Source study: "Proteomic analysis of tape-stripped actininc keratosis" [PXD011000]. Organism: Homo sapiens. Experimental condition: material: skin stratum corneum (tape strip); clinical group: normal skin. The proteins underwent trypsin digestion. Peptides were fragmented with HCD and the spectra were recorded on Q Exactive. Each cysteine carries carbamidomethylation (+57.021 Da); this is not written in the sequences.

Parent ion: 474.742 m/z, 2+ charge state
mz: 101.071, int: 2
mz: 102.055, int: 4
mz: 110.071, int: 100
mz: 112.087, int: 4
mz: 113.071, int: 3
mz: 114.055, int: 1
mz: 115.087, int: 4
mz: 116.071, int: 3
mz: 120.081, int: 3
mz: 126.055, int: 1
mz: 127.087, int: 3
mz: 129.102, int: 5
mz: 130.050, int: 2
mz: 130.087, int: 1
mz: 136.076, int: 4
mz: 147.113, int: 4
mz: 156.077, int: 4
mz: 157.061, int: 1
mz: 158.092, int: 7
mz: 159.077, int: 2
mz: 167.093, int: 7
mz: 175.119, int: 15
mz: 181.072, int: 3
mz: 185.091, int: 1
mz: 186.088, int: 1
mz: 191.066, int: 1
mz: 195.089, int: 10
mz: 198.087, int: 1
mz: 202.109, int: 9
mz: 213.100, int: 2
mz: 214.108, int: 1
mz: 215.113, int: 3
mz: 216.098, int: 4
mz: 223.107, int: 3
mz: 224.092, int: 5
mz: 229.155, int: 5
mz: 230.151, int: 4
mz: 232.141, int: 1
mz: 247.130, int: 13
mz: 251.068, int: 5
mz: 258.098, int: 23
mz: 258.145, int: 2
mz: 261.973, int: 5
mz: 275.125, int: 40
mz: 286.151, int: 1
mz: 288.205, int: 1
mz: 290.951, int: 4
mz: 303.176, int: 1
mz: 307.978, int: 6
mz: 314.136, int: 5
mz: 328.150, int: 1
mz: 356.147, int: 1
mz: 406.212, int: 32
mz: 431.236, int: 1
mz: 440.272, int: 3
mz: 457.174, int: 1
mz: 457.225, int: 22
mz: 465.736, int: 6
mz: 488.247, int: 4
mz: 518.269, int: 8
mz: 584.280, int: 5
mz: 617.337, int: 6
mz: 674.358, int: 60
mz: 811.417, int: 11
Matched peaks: 101.071 is Imm-Q, 110.071 is Imm-H, 112.087 is Imm-R-NH3, 158.092 is y1-NH3, 167.093 is int. HG-CO, 175.119 is y1, 195.089 is int. HG, 198.087 is int. SQ-H2O, 215.113 is y2-NH3, 216.098 is int. SQ, 232.141 is y2, 247.130 is a2, 275.125 is b2, 286.151 is y3-NH3, 303.176 is y3, 314.136 is b3-H2O, 406.212 is y8++, 431.236 is y4, 465.736 is p-H2O++, 518.269 is y5, 617.337 is y6, 674.358 is y7, 811.417 is y8
Top hit: HHGVSQAGR (prob. 99%)
PTMs: none
Theoretical neutral mass: 947.4686 Da
Explained intensity: 68%
Bonds covered: 8 of 8
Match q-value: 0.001
Protein match: Suprabasin (SBSN, Q6UWP8)
Residues: 409-417
Organism: Homo sapiens
Precursor neutral mass: 947.469 Da
Specificity: one end was not made by the enzyme
Order taken from the database: none